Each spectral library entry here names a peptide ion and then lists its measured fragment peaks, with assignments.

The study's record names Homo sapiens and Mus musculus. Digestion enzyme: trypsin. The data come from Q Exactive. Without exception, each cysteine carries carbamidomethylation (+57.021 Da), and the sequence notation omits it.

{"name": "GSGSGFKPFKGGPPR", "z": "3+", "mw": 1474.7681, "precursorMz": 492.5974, "masses": [102.055,110.071,117.066,120.080,127.050,129.102,130.086,131.080,136.075,139.050,145.060,147.112,159.075,175.118,178.052,184.071,191.117,196.071,197.127,210.025,214.082,221.128,235.105,255.107,262.149,273.117,276.169,306.183,321.153,326.204,357.248,369.221,373.220,383.224,400.144,411.245,425.567,426.243,428.245,444.577,454.301,467.583,480.916,483.265,483.760,486.245,504.272,518.305,556.823,567.385,579.337,594.337,611.355,617.290,637.853,638.346,657.349,666.363,681.428,682.422,716.429,752.464,839.495,855.481], "heights": [87,115,253,354,73,999,107,47,185,67,264,203,51,213,122,102,92,68,47,99,116,169,51,67,58,45,55,51,56,52,92,44,60,80,49,79,59,70,71,96,749,57,77,482,69,221,57,51,55,91,94,162,52,46,145,62,44,267,146,51,71,87,107,363], "ion": ["","","a2","imm. F","b2-H2O","","","","","","b2","","","y1","","b3-H2O","","","","","","","","","","","","y6 2+","","","","y3","internal FKP","","","","y12 3+","y4","y8 2+","y13 3+","","","","y5","","","","","","","","y11 2+","y6","","y12 2+","","","y13 2+","","","","","","y8"]}
Reliability: secure

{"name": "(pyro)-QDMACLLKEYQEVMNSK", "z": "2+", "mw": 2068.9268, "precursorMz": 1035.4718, "masses": [147.112,202.082,210.024,216.133,234.144,246.090,258.108,274.121,282.107,331.160,333.121,345.157,348.186,358.105,387.206,401.147,421.168,429.142,446.169,462.200,479.227,498.163,561.177,578.295,589.173,611.247,628.300,649.279,678.307,684.843,702.256,707.337,741.386,746.824,777.375,791.391,815.340,818.370,821.399,835.396,856.917,890.460,908.414,922.439,998.458,1026.464,1026.957,1054.463,1064.508,1072.475,1109.491,1127.500,1235.541,1238.569,1255.595,1351.650,1363.595,1368.679,1481.761,1492.639,1591.712,1641.799,1722.750,1836.789], "heights": [234,62,110,136,603,70,96,91,79,260,74,63,724,532,67,138,72,907,523,170,888,569,95,378,999,628,100,75,152,70,548,240,79,169,181,82,289,87,226,174,104,96,92,222,421,235,398,93,67,407,101,671,204,117,820,89,113,495,208,240,181,94,98,92], "ion": ["y1","internal NS","","y2-H2O","y2","internal MN","internal QE","internal CL","","y3-NH3","internal MNS","internal ACL","y3","b3","internal CLL","a4","internal EYQ","b4","","y4-NH3","y4","","a5","y5","b5","","y10 2+","","","y11 2+","b6","y6","y12 2+","b12 2+","","","b7","y7-NH3","y13 2+","y7","y14 2+","","","y15 2+","y8","prec-H2O 2+","prec-NH3 2+","b9-H2O","","b9","y9-H2O","y9","b10","y10-NH3","y10","y11-NH3","b11","y11","y12","b12","b13","y13","b14","b15"]}
Reliability: secure

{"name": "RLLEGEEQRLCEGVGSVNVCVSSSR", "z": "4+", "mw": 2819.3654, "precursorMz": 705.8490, "masses": [205.034,210.025,211.011,212.020,212.040,214.118,223.045,226.118,232.110,246.180,260.105,262.149,343.067,348.162,349.182,404.030,436.214,535.282,604.324,612.838,613.335,623.947,624.281,638.651,692.850,694.336,695.312,697.305,700.004,700.644,709.355,709.690,757.371,757.876,777.377,785.884,794.380,804.370,821.422,827.418,835.418,835.918,863.929,866.389,886.919,891.402,892.415,893.446,898.439,907.444,908.432,919.394,935.422,935.917,942.979,956.976,964.539,999.997,1005.485,1014.000,1039.525,1049.537,1063.531,1089.527], "heights": [31,999,56,102,31,95,41,34,42,93,38,36,36,78,85,45,417,374,32,81,103,32,58,42,53,33,766,97,129,39,44,94,94,95,39,335,229,42,98,36,184,206,207,38,41,32,53,64,332,376,524,61,40,96,144,222,32,36,43,362,45,63,85,33], "ion": ["","","","","","internal VN","","","internal VC-CO","","internal VC","y2","","y6 2+","y3","","y4","y5","b10-NH3 2+","b10 2+","b10 2+ iso1","","","","b11 2+","","y6","","","","b19 3+","b19 3+ iso1","b12 2+","b12 2+ iso1","b13-NH3 2+","b13 2+","y7","","","b7","b14 2+","b14 2+ iso1","b15 2+","","","y8-NH3","","","b16-H2O 2+","b16 2+","","","","","","b17 2+","","","b18-NH3 2+","b18 2+","","","b19 2+",""]}
Reliability: secure

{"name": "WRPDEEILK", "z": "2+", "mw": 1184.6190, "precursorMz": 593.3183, "masses": [84.045,84.081,85.011,86.097,92.017,100.076,102.055,110.071,120.080,129.102,130.086,136.075,145.097,147.112,155.081,159.091,160.042,173.092,173.128,175.119,176.019,178.053,210.025,211.009,214.118,218.150,242.185,254.149,260.038,260.196,267.997,272.171,285.008,326.160,331.233,343.188,355.069,373.279,382.068,407.178,423.966,425.984,449.723,457.959,463.719,492.757,499.964,517.977,551.318,555.265,575.965,631.362,684.307,698.385,785.363,799.434,813.351,843.443,896.455,898.439,913.477,926.434,1011.524,1039.518], "heights": [59,309,58,999,58,61,84,91,71,554,364,101,113,742,78,65,54,156,96,66,48,317,297,52,45,76,64,107,45,385,53,44,48,152,45,122,199,59,45,111,45,55,44,58,51,52,74,108,64,130,148,53,84,59,55,75,627,154,56,165,143,634,134,358], "ion": ["imm. E-H2O","imm. K-NH3","","imm. L/I","","","imm. E","","","y1-H2O","y1-NH3","","","y1","","imm. W","","","","","","","","","","","y2-H2O","","","y2","","","","b2-NH3","","b2","","y3","","b6 2+","","","","","b7 2+","","","","","b4","","y5","b5","","","","b6","y7","","a7","","b7","a8","b8"]}
Reliability: secure

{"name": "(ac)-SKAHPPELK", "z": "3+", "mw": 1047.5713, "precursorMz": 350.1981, "masses": [84.045,84.081,86.097,102.055,102.091,110.071,120.081,129.102,130.050,130.086,147.113,170.060,175.119,178.053,181.109,195.113,201.033,208.652,209.103,215.139,219.626,227.102,233.623,240.134,243.134,243.651,246.127,260.196,264.169,264.669,292.176,301.187,301.508,303.213,311.171,324.154,328.689,329.188,337.199,337.533,337.865,338.196,340.187,343.538,353.220,381.202,394.740,395.198,395.242,396.227,416.298,420.236,437.238,438.245,448.230,455.251,460.272,466.240,486.292,546.344,583.344,675.385,676.391,789.388], "heights": [149,726,715,307,64,262,35,999,106,193,215,61,172,63,57,83,45,116,153,58,210,106,75,107,44,41,35,219,35,53,480,35,83,133,112,103,36,111,42,46,53,61,56,474,37,45,79,81,143,43,61,34,62,258,80,88,65,276,292,60,317,51,57,40], "ion": ["imm. E-H2O","imm. K-NH3","imm. L/I","a1","","imm. H","","y1-H2O","b1","y1-NH3","y1","","","","internal AH-CO","internal PP","","","internal AH","internal EL-CO","","internal PE","b4 2+","b2-H2O","internal EL","y4 2+","","y2","","","y5 2+","a3","","","b3-H2O","internal PPE","","","internal KAH","","","","internal PEL","","","","","b7 2+","","y7 2+","","","internal PPEL","a4","b4-H2O","","y8 2+","b4","y4","","y5","","","b7"]}
Reliability: secure